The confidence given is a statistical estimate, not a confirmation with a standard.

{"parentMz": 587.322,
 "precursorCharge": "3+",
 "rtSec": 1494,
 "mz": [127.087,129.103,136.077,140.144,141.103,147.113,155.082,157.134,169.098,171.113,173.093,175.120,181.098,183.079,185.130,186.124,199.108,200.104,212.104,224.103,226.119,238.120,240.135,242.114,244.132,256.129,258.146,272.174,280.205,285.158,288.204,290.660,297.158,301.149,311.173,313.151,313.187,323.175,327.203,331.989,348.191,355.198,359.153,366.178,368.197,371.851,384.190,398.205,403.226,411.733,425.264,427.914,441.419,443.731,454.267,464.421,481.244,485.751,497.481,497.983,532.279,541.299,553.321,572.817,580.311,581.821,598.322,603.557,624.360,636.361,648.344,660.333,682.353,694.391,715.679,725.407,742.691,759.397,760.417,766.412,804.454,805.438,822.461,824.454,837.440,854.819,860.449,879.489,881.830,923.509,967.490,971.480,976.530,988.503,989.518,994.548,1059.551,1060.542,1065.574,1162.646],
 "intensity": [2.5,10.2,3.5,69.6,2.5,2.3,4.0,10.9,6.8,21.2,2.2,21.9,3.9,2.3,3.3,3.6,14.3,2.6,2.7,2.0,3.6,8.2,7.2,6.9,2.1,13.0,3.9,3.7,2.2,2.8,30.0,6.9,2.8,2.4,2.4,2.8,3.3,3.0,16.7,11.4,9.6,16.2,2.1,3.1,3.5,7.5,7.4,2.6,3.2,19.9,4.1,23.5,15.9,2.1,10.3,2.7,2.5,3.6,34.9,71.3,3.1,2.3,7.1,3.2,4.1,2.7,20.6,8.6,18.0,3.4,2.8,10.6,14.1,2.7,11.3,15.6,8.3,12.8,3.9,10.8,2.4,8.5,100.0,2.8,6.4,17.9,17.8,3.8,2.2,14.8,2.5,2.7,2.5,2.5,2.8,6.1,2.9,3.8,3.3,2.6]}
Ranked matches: {"PTGVVSGPAATPTAQHLR": "99%"}
Formula: C76H126N24O24; Bonds covered: 16 of 17; Source protein: Transcriptional coactivator YAP1 (YAP1, P46937); Protein's organism: Homo sapiens; Precursor neutral mass: 1758.944 Da; Cleavage: one end was not made by the enzyme; Stretches of unproven order: P1-T2
Fragment assignments: 822.46 [y7]; 288.20 [y2]; 175.12 [y1]; 171.11 [a2]; 598.32 [b7]; 411.73 [y7^2]; 624.36 [y5]; 327.20 [a4]; 355.20 [b4]; 725.41 [y6]; 923.51 [y8]; 199.11 [b2]; 256.13 [b3]; 766.41 [b9]; 454.27 [b5]; 805.44 [y7-NH3]; 238.12 [b3-H2O]; 240.14 [PAA internal]; 553.32 [y4]; 242.11 [SGP internal]; 169.10 [PA internal]; 837.44 [b10]; 994.55 [y9]; 580.31 [b7-H2O]; 425.26 [y3]; 155.08 [GP internal]; 181.10 [b2-H2O]; 258.15 [TGV internal]; 226.12 [GPA internal]; 1065.57 [y10]; 572.82 [y11-H2O^2]; 648.34 [PTAQHL internal]; 297.16 [GPAA internal]; 313.15 [SGPA internal]; 581.82 [y11^2]; 398.21 [PTAQ internal]; 200.10 [AQ internal]; 1162.65 [y11]; 976.53 [y9-H2O]; 141.10 [PA-CO internal]; 127.09 [GP-CO internal]; 804.45 [y7-H2O]; 301.15 [TAQ internal]; 541.30 [b6]; 173.09 [AT internal]; 224.10 [SGP-H2O internal]

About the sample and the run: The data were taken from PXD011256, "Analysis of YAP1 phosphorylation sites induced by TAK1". Origin (species): Homo sapiens. Anti-Flag immunoprecipitation of YAP from transfected HEK293T cells, trypsin digestion 16 h, C18 ZipTip desalting; nano-LC (Easy nLC, 12 cm C18 1.9 µm column) on LTQ Orbitrap Elite; label-free phosphosite quantitation by extracted ion chromatograms. Sample conditions: strain: HEK293T; material: cells; genotype: Flag-YAP with HA-TAK1 kinase-dead overexpression; extract: anti-Flag immunoprecipitate (YAP). The enzyme used for digestion was trypsin. Spectra from LTQ Orbitrap Elite, fragmentation method HCD.